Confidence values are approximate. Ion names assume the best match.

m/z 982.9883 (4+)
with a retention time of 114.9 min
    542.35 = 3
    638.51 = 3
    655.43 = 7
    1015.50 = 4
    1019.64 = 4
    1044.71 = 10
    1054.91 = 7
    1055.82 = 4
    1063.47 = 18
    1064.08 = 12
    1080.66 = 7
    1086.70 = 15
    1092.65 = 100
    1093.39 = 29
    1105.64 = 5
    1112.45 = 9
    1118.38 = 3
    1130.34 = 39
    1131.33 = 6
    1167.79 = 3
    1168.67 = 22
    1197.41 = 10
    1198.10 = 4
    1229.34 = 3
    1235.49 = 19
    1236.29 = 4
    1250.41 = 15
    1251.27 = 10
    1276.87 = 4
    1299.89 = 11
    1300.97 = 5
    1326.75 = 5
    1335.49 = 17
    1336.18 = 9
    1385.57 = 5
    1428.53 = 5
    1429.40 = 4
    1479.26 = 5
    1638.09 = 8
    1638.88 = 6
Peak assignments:
mz,ion
1112.45,y(20)++
1168.67,y(21)++ +L
1250.41,y(22)++ +Y
1299.89,y(23)++ +V
1335.49,y(24)++ +A
1428.53,y(26)++ +SV
1015.50,y(28)+++ +ST
1063.47,y(30)+++ +GS
1638.09,y(31)++ +S
1092.65,y(31)+++
1130.34,y(32)+++ +I
542.35,b(5)+
655.43,b(6)+ +I
First choice: LINSNISGSSTSVAVYLDAESGHNLIQNNSIHTDTEK (0.90)
Molecular formula: C165H266N48O63 | Theoretical neutral mass: 3927.9086 Da | Intensity explained: 56% | Bond coverage: 10 of 36 | Source protein: Right handed beta helix domain-containing protein (Bd1141, Q6MNU3) | Location: 203-239

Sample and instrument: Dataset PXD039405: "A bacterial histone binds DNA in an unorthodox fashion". Sample details: organism: Bdellovibrio bacteriovorus; material: cells; extract: sucrose gradient top fraction (soluble cytosolic proteins); method: LTQ Orbitrap Velos, CID, 120 min stepped gradient. The protein sample was treated with trypsin for digestion. Fragment ions were generated by CID. Fragment m/z values are accurate only to about 0.5.